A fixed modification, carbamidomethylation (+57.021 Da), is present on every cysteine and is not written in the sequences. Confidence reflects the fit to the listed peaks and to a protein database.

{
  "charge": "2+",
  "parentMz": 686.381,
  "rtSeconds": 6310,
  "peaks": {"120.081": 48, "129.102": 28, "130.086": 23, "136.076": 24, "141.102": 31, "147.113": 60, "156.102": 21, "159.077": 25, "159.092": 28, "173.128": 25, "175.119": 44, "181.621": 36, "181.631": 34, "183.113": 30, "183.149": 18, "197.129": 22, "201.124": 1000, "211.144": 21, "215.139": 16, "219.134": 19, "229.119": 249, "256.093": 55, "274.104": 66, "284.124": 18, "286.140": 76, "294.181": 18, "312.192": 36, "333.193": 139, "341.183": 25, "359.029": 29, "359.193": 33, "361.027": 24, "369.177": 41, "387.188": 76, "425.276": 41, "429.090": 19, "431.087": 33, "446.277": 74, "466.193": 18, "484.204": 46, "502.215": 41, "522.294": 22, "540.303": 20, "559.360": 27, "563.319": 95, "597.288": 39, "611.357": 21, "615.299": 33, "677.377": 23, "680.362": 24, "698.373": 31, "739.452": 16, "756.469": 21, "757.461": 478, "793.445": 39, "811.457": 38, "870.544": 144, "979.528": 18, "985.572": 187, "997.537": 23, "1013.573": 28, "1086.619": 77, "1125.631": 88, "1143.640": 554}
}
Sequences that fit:
1. DIGTDLPTLLWK (prob. 99%)
Elemental formula: C64H102N14O19
Calculated mass: 1370.7446 Da
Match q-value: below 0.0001
Measured neutral mass: 1370.747 Da
Order not shown by the fragments: D1-I2, P7-T8
Peak assignments: 147.113 [y1]; 333.193 [y2]; 446.277 [y3]; 559.360 [y4]; 757.461 [y6]; 870.544 [y7]; 985.572 [y8]; 1086.619 [y9]; 1143.640 [y10]; 229.119 [b2]; 286.140 [b3]; 387.188 [b4]; 502.215 [b5]; 615.299 [b6]; 129.102 [y1-18]; 130.086 [y1-17]; 739.452 [y6-18]; 1125.631 [y10-18]; 563.319 [y10-18^2]; 369.177 [b4-18]; 484.204 [b5-18]; 597.288 [b6-18]; 201.124 [a2]; 359.193 [a4]; 677.377 [parent-18^2]; 159.077 [internal GT]; 183.149 [internal LP-28]; 197.129 [internal TL-18]; 211.144 [internal LP]; 215.139 [internal TL]; 256.093 [internal GTD-18]; 274.104 [internal GTD]; 294.181 [internal LPT-18]; 312.192 [internal LPT]; 425.276 [internal LPTL]; 611.357 [internal PTLLW]; 159.092 [Imm-W]

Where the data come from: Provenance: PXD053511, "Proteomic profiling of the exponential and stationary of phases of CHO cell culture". Organism(s): Cricetulus griseus. Cells treated briefly with cycloheximide, pelleted, RIPA lysis with sonication, semi-automated SP3 tryptic digestion; nano-LC C18 (50 cm PepMap) 140 min gradient, Orbitrap Eclipse positive-mode DDA with HCD, Orbitrap MS2. The digesting enzyme was trypsin. MS/MS on Orbitrap Eclipse, fragmentation by HCD.